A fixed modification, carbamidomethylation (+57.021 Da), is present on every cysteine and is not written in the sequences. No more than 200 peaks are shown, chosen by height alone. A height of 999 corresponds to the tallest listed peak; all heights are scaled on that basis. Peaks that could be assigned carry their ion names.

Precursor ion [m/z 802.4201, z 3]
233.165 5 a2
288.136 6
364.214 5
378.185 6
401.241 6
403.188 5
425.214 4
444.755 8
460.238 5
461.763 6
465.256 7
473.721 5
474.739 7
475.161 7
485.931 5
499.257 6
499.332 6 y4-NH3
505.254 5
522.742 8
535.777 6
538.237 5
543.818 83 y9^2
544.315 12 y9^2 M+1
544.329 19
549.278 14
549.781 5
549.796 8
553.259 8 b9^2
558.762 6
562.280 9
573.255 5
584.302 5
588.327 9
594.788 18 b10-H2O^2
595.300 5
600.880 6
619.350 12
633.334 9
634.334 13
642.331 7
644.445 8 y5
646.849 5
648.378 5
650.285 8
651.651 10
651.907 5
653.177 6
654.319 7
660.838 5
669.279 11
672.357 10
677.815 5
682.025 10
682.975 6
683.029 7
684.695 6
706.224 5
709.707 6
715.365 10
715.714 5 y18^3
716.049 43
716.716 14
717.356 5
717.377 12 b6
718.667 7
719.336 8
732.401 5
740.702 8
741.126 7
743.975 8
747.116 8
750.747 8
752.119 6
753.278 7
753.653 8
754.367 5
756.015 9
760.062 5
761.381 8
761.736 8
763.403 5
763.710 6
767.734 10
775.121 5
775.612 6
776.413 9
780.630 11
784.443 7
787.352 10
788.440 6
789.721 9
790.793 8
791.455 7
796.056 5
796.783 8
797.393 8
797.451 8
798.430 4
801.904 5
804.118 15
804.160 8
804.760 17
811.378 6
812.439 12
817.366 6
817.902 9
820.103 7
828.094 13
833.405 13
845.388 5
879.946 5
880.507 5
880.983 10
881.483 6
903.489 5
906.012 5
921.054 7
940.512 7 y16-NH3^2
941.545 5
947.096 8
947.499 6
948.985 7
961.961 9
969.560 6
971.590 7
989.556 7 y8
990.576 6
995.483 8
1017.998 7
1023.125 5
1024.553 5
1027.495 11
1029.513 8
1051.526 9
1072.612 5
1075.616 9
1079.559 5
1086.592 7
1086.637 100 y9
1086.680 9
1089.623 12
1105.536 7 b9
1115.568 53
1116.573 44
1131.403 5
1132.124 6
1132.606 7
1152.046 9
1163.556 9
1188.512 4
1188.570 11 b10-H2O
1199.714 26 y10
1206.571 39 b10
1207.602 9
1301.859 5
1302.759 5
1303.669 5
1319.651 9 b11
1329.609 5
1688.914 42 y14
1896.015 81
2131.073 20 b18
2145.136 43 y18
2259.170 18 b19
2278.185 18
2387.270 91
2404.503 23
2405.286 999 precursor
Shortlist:
#1 LFTFHADICTLPDTEKQIKK	probable, 90%
Theoretical neutral mass: 2404.2461 Da | Error: -3.2 ppm | Share of listed intensity explained: 52% | Bond coverage: 9 of 19 | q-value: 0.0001 | Protein match: Albumin (ALB, P02769) | Species: Bos taurus | Stretches of unproven order: L1-F2, T3-A6, D7-C9, D13-E15, K16-I18

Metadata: The analysed material came from Arabidopsis thaliana. The sample: material: seedlings; time: 10 days; extract: anti-GFP immunoprecipitation. Proteolysis: trypsin. Data were collected with CID fragmentation on timsTOF Pro.